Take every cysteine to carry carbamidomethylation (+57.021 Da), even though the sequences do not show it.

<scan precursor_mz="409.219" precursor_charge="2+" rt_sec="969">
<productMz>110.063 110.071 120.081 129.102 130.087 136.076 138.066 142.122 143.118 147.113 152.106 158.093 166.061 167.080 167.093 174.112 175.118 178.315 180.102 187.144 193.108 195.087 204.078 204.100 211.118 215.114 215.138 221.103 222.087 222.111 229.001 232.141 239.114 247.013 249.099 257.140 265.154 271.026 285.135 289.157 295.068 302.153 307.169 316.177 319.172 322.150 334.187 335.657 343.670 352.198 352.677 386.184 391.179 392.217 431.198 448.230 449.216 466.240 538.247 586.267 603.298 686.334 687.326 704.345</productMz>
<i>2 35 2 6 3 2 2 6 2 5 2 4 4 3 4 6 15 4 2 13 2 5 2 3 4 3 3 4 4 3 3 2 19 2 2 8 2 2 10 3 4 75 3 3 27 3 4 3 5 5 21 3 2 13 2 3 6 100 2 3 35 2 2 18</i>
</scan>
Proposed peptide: ITHFSGR
Confidence: confident, 99%
Modified residues: none
Share of listed intensity explained: 78%
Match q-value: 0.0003
Measured neutral mass: 816.423 Da
Annotation:
110.071  imm H
120.081  imm F
158.093  y1-NH3
175.118  y1
187.144  a2
211.118  internal-TH-CO
215.114  y2-NH3
215.138  b2
221.103  internal-TH-H2O
232.141  y2
239.114  internal-TH
257.140  internal-HF-CO
285.135  internal-HF
302.153  y5^2
319.172  y3
334.187  b3-H2O
343.670  y6-H2O^2
352.198  b3
352.677  y6^2
386.184  internal-THF
448.230  y4-H2O
449.216  y4-NH3
466.240  y4
586.267  y5-NH3
603.298  y5
686.334  y6-H2O
687.326  y6-NH3
704.345  y6

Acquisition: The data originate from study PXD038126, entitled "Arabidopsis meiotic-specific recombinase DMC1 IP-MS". Source species: Arabidopsis thaliana. Recorded for this sample: treatment: anti-FLAG immunoprecipitation. Enzyme used for proteolysis: trypsin. Instrument = Orbitrap Fusion Lumos; fragmentation = HCD.